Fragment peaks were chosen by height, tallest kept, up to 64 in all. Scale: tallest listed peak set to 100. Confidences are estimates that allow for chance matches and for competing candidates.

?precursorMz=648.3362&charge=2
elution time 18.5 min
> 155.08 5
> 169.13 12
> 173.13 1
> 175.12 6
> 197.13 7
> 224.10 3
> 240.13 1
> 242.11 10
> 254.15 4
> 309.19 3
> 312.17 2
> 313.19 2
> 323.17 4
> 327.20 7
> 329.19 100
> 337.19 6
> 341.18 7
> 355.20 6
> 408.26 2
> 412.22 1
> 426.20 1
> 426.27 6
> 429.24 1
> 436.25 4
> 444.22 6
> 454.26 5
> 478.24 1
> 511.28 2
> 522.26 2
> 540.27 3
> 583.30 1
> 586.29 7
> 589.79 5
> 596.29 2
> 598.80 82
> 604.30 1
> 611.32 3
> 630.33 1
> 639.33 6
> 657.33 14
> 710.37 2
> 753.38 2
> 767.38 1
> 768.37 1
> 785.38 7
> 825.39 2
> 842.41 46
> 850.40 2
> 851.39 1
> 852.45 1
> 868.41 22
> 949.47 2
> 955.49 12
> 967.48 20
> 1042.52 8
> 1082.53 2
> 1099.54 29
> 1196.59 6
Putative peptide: no confident match
Precursor neutral mass: 1294.658 Da

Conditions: Digestion: trypsin. Run on Orbitrap Exploris 480, fragmented with HCD.